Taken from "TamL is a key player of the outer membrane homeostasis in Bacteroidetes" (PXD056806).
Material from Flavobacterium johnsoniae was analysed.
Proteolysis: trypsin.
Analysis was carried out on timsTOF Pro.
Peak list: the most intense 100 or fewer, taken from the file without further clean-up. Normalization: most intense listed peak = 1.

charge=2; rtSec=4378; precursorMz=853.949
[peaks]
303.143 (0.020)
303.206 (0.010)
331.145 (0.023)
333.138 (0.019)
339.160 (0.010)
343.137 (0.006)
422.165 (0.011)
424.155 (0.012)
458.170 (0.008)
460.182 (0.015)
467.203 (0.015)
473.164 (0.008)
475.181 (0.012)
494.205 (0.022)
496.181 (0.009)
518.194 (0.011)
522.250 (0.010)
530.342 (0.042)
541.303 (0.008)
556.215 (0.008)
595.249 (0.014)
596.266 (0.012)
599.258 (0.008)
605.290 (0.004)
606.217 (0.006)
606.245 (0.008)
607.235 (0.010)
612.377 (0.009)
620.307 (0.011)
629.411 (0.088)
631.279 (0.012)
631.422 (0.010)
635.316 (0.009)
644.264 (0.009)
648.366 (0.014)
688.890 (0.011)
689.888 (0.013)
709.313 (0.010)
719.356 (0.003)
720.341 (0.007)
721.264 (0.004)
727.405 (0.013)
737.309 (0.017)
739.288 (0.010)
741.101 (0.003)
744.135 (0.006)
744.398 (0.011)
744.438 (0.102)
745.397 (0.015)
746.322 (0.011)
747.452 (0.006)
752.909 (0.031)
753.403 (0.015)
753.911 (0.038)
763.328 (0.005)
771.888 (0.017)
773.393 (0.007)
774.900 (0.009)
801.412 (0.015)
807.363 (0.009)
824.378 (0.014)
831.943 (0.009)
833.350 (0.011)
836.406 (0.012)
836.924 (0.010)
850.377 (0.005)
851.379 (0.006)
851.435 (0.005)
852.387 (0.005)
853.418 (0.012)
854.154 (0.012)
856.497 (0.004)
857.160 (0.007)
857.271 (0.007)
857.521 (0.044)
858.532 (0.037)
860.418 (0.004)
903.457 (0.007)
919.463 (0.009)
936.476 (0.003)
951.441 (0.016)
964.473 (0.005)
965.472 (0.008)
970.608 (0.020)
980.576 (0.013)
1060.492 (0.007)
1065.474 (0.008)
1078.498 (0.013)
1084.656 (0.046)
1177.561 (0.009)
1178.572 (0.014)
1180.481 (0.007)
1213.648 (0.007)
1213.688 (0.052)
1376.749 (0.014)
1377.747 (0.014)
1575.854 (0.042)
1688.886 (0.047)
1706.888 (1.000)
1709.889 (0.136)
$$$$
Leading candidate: MAQYENLLDVLNKR
Match confidence: 0.99
Modified residues: none; Theoretical neutral mass: 1705.8821 Da; Bonds covered: 10 of 13; Measured neutral mass: 1705.883 Da
Fragment matches:
m/z 331.145: b3
m/z 494.205: b4
m/z 530.342: y4
m/z 606.217: b5-NH3
m/z 612.377: y5-NH3
m/z 629.411: y5
m/z 688.890: y11²⁺
m/z 727.405: y6-NH3
m/z 744.398: y12-NH3²⁺
m/z 744.438: y6
m/z 752.909: y12²⁺
m/z 833.350: b7-NH3
m/z 850.377: b7
m/z 857.521: y7
m/z 858.532: y7+i
m/z 970.608: y8
m/z 1060.492: b9-H2O
m/z 1078.498: b9
m/z 1084.656: y9
m/z 1177.561: b10
m/z 1213.688: y10
m/z 1376.749: y11
m/z 1377.747: y11+i
m/z 1575.854: y13
m/z 1706.888: prec